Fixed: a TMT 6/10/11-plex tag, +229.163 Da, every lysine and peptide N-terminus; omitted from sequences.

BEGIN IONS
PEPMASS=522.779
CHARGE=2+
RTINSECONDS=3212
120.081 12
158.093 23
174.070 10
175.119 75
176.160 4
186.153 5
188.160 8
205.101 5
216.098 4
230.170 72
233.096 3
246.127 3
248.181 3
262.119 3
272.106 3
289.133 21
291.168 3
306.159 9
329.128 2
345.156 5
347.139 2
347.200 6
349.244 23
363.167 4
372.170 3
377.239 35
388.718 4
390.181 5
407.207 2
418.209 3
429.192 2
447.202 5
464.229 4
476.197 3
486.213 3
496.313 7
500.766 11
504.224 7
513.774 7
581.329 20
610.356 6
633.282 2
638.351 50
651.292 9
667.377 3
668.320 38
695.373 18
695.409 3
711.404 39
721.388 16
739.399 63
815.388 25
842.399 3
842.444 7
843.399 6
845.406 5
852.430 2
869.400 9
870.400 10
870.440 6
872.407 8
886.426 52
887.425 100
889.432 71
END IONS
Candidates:
- FFGGTMR	secure
Calculated monoisotopic mass: 1043.5425 Da; Cleavages seen: 5 of 6; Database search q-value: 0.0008; Order not fixed by the main ion series: F2-G3
Identified fragments: 175.12 y1, 230.17 tag ion, 739.40 b5, 638.35 b4, 711.40 a5, 668.32 y6, 377.24 b1, 158.09 y1-NH3, 349.24 a1, 289.13 y2-NH3, 581.33 b3, 721.39 b5-H2O, 120.08 imm F, 651.29 y6-NH3, 306.16 y2, 504.22 y5-NH3, 842.44 a6, 513.77 precursor-H2O^2, 496.31 a2, 870.44 b6, 610.36 a4, 447.20 y4-NH3, 390.18 y3-NH3, 205.10 int. TM-CO, 363.17 int. FGGT, 464.23 y4, 216.10 int. GGT, 233.10 int. TM, 262.12 int. FGG, 852.43 b6-H2O, 347.14 int. GGTM, 407.21 y3

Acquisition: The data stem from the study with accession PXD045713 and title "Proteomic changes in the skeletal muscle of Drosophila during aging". In terms of species, the sample is from Drosophila melanogaster. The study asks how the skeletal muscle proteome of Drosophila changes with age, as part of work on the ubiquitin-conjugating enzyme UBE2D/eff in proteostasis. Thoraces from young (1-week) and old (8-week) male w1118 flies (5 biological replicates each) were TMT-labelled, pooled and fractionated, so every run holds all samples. Recorded for this sample: run type: fraction series; strain: w1118; material: thorax (skeletal muscle), male; mixed conditions: age 1 week and 8 weeks; fraction: 14. Protease: trypsin. Acquired on Orbitrap Fusion with HCD.